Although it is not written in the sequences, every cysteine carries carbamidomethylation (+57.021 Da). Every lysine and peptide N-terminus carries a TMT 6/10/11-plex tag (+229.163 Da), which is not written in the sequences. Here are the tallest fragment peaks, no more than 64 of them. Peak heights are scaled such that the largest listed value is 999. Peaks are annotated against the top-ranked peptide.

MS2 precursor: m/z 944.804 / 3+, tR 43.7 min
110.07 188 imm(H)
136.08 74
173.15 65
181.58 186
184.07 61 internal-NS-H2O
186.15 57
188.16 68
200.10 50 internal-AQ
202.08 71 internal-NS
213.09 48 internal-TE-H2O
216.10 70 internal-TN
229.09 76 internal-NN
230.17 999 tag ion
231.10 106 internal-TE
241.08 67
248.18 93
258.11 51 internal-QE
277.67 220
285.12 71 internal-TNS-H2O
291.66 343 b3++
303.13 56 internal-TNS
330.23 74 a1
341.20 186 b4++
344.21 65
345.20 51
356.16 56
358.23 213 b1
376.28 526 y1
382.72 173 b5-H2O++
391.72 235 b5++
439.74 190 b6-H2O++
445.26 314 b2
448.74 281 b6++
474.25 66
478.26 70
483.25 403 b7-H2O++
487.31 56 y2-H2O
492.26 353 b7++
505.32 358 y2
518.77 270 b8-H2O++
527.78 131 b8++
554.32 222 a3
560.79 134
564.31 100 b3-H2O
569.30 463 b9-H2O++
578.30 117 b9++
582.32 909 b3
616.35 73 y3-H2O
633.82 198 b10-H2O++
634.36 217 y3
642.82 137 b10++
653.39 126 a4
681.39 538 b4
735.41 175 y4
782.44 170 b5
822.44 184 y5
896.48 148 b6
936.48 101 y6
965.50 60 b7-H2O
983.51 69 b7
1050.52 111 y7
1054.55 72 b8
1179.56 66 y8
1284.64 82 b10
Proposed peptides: {"QSHVTNSATEVAAQENNSTEEK": "near certain"}
Modifications: only the fixed ones
Calculated mass: 2831.3939 Da
Matched intensity: 89%
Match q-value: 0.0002
From protein: EMP1-trafficking protein (PF3D7_1302000, Q8IEI6)
Protein positions: 97-118
Taxon: Plasmodium falciparum
Observed mass: 2831.390 Da

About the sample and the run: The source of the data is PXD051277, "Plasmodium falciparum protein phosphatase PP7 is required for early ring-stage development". This one is from Plasmodium falciparum 3D7. Experimental condition: strain: 3D7 DiCre PP7-HA:loxP; material: schizonts (saponin-lysed parasite pellet); medium: RPMI 1640 with Albumax II in human erythrocytes; extract: SMOAC phosphopeptide enrichment, basic reversed-phase fractionation; tmt channels: vehicle (DMSO) vs rapamycin-induced PP7 disruption, 5 each; fraction: fraction 4. Digest: trypsin. Tandem mass spectra were obtained on Orbitrap Eclipse by means of HCD fragmentation.